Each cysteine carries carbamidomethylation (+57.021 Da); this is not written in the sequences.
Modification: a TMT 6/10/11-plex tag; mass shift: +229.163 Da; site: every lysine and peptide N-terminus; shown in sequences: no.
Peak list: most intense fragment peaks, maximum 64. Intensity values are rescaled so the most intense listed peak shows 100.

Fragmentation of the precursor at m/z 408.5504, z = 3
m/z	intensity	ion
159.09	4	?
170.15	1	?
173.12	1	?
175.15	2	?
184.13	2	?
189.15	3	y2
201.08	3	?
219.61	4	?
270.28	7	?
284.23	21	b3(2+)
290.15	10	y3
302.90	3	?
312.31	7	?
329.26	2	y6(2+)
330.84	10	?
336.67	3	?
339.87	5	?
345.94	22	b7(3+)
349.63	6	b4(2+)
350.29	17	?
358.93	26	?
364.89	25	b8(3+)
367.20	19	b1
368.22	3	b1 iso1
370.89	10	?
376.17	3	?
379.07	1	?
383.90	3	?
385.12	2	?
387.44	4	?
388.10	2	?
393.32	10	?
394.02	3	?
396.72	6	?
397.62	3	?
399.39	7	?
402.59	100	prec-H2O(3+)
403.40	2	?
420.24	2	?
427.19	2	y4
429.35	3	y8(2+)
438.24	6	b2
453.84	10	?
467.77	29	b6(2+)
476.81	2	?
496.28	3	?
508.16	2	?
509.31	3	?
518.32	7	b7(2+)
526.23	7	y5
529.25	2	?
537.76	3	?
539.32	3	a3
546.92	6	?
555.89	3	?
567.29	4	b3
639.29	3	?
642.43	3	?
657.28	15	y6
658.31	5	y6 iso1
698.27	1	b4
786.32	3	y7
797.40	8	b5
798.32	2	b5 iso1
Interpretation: HAEMVHTGL 99%
Calculated mass: 1222.6331 Da
Precursor mass error: -3.1 ppm
Cleavages seen: 8 of 8
Species: Rattus norvegicus
Peptide ends: one end was not made by the enzyme
Order not shown by the fragments: none

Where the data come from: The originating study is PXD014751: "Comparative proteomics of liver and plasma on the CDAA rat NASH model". The sample was obtained from Rattus norvegicus. Recorded for this sample: strain: Han Wistar (RjHan:WI); time: 12 weeks on diet; diet: CDAA and CSAA animals mixed in one TMT plex. Digestion enzyme: trypsin. For these measurements the instrument was Orbitrap Fusion Lumos and fragmentation was done by CID. Low-resolution MS/MS; allow 0.5 m/z on fragment masses.